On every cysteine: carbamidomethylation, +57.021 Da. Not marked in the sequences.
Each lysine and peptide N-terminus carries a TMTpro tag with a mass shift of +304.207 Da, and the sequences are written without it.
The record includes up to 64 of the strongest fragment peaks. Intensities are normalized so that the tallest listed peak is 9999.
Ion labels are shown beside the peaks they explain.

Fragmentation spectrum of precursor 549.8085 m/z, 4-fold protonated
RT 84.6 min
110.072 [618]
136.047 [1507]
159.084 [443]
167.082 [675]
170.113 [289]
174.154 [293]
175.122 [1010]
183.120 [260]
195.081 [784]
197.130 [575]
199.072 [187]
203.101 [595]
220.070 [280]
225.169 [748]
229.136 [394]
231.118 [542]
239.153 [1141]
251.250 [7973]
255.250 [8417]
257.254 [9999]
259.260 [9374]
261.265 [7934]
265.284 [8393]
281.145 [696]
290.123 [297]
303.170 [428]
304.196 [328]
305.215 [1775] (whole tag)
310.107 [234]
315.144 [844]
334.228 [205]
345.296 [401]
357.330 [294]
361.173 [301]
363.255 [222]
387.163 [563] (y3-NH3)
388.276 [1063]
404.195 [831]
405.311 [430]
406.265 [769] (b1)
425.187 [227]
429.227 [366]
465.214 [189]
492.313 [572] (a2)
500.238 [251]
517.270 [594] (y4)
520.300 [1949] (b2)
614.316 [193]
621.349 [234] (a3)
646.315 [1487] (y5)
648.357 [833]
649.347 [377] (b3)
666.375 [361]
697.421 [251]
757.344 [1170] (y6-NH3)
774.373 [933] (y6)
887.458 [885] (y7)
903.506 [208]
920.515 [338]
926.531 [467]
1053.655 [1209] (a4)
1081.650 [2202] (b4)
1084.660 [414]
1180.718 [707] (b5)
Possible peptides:
#1 TNEKVELQELNDR (99%)
Modifications: only the fixed ones | Explained intensity: 17% | Neutral mass: 2195.205 Da

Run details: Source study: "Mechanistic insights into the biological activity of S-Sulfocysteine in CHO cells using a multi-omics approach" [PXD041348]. The sample was sourced from Cricetulus griseus. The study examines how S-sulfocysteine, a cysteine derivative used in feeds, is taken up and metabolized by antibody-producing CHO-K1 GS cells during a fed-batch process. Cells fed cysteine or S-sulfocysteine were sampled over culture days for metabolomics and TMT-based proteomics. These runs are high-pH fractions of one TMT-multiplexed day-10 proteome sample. Sample conditions: run type: fraction series; strain: CHO-K1 GS; material: cells; extract: tryptic peptides, high pH reversed-phase fraction; fraction: fraction 2. The enzyme used for digestion was trypsin. The peptides were measured on timsTOF Pro.